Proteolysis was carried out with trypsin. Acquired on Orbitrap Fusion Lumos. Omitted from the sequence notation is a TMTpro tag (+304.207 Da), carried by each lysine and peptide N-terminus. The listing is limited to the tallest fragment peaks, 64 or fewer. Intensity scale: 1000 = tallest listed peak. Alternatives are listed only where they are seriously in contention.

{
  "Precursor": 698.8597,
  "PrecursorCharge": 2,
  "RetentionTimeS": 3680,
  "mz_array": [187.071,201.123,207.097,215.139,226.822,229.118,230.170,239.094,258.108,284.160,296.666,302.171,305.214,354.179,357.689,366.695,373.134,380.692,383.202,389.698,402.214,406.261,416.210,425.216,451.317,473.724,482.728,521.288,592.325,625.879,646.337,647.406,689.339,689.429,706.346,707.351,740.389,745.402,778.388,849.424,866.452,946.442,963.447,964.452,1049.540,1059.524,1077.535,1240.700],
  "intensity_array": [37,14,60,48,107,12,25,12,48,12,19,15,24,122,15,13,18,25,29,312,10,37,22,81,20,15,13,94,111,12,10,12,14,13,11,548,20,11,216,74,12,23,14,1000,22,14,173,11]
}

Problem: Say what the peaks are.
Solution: b(7) 964.45; b(4) 707.35; b(5) 778.39; b(8) 1077.54; b(3) 592.33; b(2) 521.29; b(6) 849.42; y(2) 207.10; internal IT 215.14; internal ADA 258.11; internal DA 187.07; b(1) 406.26; whole tag 305.21; b(7)-H2O 946.44; a(8) 1049.54; internal DADA 373.13; y(3)-H2O 302.17; b(4)-H2O 689.34; internal DL-CO 201.12; b(8)-H2O 1059.52; internal DL 229.12

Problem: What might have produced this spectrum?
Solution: TDADAADLITS [confident, 99%]

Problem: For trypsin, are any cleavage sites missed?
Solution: Zero missed sites.